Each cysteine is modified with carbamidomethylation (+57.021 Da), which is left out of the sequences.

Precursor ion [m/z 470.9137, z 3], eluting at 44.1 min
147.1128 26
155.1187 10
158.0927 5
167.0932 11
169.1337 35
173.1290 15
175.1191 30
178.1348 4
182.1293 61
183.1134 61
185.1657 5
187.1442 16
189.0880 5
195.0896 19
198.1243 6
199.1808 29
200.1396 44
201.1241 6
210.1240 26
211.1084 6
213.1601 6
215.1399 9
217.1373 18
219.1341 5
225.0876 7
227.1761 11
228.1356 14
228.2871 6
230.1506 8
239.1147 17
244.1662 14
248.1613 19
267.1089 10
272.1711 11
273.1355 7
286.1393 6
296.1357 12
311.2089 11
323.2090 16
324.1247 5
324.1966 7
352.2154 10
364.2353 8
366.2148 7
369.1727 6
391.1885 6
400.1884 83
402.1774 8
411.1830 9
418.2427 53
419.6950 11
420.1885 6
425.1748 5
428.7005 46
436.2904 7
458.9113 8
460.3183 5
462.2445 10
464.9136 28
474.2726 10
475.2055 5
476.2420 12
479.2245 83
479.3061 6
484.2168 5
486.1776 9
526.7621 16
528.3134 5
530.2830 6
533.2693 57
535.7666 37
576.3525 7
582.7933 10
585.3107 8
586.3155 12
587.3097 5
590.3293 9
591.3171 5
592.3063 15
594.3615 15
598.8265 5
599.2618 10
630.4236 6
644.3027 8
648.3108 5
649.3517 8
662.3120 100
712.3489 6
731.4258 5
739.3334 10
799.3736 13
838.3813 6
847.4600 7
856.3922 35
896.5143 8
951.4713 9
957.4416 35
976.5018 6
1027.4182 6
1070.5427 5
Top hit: QVLLTGHEDGSVR, 0.90
PTMs: none
Molecular formula: C59H99N19O21
Calculated monoisotopic mass: 1409.7263 Da
Share of listed intensity explained: 61%
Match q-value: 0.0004
Neutral mass: 1409.719 Da
Stretches of unproven order: Q1-V2, G10-V12
Peak identities: 662.3120 y6 | 400.1884 y7^2 | 479.2245 y9^2 | 533.2693 y5 | 418.2427 y4 | 428.7005 y8^2 | 200.1396 a2 | 535.7666 y10^2 | 856.3922 y8 | 957.4416 y9 | 175.1191 y1 | 199.1808 int LL-CO | 464.9136 precursor-H2O^3 | 210.1240 b2-H2O | 195.0896 int GH | 239.1147 int HE-CO | 323.2090 b3-H2O | 526.7621 y10-H2O^2 | 187.1442 int LT-CO | 594.3615 b6-H2O | 592.3063 y11^2 | 228.1356 b2 | 799.3736 y7 | 296.1357 int TGH | 167.0932 int GH-CO | 419.6950 y8-H2O^2 | 227.1761 int LL | 267.1089 int HE | 215.1399 int LT | 644.3027 y6-H2O | 366.2148 b7-H2O^2 | 436.2904 b4-H2O | 324.1966 b3-NH3 | 213.1601 int VL | 838.3813 y8-H2O | 420.1885 y8-NH3^2 | 211.1084 b2-NH3 | 391.1885 y7-H2O^2 | 731.4258 b7-H2O | 158.0927 y1-NH3 | 185.1657 int VL-CO

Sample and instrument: The biological material was derived from Bombyx mori. Sample conditions: material: whole animal; time: pupa, day 3 post-pupation; stage: pupa. Enzyme used for proteolysis: trypsin. Measured on Orbitrap Exploris 480 (HCD).